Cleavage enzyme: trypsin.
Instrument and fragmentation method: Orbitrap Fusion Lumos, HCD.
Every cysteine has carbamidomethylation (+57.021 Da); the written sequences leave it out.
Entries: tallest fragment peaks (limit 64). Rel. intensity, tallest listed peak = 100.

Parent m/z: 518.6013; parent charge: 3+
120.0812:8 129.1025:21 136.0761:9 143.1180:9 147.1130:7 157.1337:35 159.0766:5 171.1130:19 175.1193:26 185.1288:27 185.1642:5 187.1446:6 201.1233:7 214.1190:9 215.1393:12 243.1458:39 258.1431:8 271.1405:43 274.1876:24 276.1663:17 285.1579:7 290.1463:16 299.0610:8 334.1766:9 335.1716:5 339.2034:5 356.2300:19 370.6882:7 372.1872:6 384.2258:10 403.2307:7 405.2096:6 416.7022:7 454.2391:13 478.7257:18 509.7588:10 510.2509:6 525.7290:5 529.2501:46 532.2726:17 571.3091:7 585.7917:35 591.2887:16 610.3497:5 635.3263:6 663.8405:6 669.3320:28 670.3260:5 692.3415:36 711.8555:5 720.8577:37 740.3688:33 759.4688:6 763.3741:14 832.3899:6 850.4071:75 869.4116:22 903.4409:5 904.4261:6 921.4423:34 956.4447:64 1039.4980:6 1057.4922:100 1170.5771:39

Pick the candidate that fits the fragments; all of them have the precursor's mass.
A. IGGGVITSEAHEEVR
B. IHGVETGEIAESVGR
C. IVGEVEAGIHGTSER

A fits best.

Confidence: confident
Peaks accounted for: y9 (1057.4922); y8 (956.4447); y9++ (529.2501); internal-GGGV (271.1405); y10 (1170.5771); y14++ (720.8577); y13++ (692.3415); y10++ (585.7917); y6 (740.3688); y5 (669.3320); y1 (175.1193); y2 (274.1876); y7 (869.4116); b2 (171.1130); a5 (356.2300); y8++ (478.7257); y4 (532.2726); internal-IT (215.1393); b5 (384.2258); internal-GGV (214.1190); a2 (143.1180); y3 (403.2307); b4 (285.1579); y6++ (370.6882); internal-IT-CO (187.1446); y12++ (663.8405); y11++ (635.3263); y14-H2O++ (711.8555); y5++ (335.1716)